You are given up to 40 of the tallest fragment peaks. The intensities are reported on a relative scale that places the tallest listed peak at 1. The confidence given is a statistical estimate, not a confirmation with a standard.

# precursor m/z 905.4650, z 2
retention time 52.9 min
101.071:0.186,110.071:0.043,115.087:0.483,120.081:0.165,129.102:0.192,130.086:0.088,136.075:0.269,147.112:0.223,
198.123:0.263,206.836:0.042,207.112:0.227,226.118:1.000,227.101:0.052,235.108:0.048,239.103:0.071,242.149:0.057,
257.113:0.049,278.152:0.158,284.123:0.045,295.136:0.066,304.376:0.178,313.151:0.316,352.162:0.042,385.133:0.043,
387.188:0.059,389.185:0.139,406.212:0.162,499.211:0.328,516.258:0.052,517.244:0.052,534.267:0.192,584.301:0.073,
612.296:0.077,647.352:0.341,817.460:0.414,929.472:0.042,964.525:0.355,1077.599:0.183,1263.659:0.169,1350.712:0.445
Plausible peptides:
1) YAPQSGEIFGILQQMK	confident
Modifications: none; Molecular formula: C82H128N20O24S; Intensity explained: 84%; From protein: Cytochrome b5 heme-binding domain-containing protein (PCOR1329_LOCUS17516, A0ABN9R4H5); Observed mass: 1808.915 Da; Peptide ends: one end was not made by the enzyme; Order not fixed by the main ion series: Y1-A2, P3-Q4, G6-E7, G10-I11
Matched peaks: 101.071 imm. Q; 120.081 imm. F; 129.102 y(1)-H2O; 130.086 y(1)-NH3; 136.075 imm. Y; 147.112 y(1); 198.123 int. PQ-CO; 207.112 a(2); 226.118 int. PQ; 235.108 b(2); 242.149 int. LQ; 278.152 y(2); 295.136 int. PQS-H2O; 313.151 int. PQS; 387.188 int. SGEI; 389.185 y(3)-NH3; 406.212 y(3); 499.211 int. PQSGE; 516.258 y(4)-H2O; 517.244 y(4)-NH3; 534.267 y(4); 612.296 int. PQSGEI; 647.352 y(5); 817.460 y(7); 964.525 y(8); 1077.599 y(9); 1263.659 y(11); 1350.712 y(12)

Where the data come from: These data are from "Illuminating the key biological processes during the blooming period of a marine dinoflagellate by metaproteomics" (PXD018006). The biological material was derived from Prorocentrum donghaiense. Conditions of this sample: material: cells (field phytoplankton); setting: coastal sea, dinoflagellate bloom area; extract: tryptic peptides, high-pH reversed-phase fraction. The protease used was trypsin. Run on Q Exactive HF, fragmented with HCD.